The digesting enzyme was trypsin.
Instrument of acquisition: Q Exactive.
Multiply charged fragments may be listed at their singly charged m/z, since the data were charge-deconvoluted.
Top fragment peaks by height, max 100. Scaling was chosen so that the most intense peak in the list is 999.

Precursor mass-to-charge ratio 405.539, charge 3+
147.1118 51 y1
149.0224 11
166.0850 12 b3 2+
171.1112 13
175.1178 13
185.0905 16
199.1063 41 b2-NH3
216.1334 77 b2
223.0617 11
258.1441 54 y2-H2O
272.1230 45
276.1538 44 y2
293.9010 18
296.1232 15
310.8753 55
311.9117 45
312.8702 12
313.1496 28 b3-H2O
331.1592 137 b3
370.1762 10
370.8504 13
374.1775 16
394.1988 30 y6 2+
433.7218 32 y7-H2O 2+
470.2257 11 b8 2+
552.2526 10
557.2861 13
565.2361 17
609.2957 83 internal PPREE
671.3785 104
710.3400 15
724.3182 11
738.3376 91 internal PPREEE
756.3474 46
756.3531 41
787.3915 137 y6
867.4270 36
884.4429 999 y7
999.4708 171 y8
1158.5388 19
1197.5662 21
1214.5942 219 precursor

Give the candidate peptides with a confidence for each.
SKDPPREEEK
Posterior probability: 99%
Other possibilities: none